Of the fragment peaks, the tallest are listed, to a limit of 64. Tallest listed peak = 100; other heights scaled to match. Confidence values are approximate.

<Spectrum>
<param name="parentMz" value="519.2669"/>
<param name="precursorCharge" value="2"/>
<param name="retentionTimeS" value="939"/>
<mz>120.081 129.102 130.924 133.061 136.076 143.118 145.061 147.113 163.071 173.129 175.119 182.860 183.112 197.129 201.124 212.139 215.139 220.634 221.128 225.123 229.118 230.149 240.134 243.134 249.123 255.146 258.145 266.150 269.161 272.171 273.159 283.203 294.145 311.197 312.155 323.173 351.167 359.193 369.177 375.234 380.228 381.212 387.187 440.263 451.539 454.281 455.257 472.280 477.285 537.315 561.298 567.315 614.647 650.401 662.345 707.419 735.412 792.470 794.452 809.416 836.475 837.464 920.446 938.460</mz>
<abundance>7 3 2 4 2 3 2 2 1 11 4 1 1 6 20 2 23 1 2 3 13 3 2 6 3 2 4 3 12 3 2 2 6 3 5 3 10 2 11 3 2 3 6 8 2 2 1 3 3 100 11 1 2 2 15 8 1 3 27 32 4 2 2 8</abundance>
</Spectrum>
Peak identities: {"120.08": "immonium F", "175.12": "y1", "201.12": "a2", "229.12": "b2", "375.23": "y3", "387.19": "internal-GESL", "561.30": "y5", "662.35": "y6", "809.42": "y7", "920.45": "y8-H2O", "938.46": "y8"}
Assignment: VEFTGESLR
P(correct): 99%
Formula: C45H72N12O16; Calculated monoisotopic mass: 1036.5189 Da; Intensity explained: 27%; Bonds covered: 6 of 8; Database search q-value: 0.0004; From protein: V-type proton ATPase subunit B (VMA2, P16140); Observed mass: 1036.519 Da; Cleavage: one end was not made by the enzyme; Order not shown by the fragments: G5-E6, S7-L8

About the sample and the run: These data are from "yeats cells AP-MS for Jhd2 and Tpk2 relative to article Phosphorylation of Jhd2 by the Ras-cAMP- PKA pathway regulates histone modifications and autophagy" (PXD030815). The biological source of the sample is Saccharomyces cerevisiae. Experimental condition: material: affinity-purified protein complexes from cell lysate; medium: YPD rich medium; time: grown to OD600 1.0; extract: anti-FLAG or IgG bead affinity purification, on-bead trypsin digest. Proteins were subjected to digestion with trypsin. The fragmentation method was HCD, and the measurements were made on Q Exactive HF.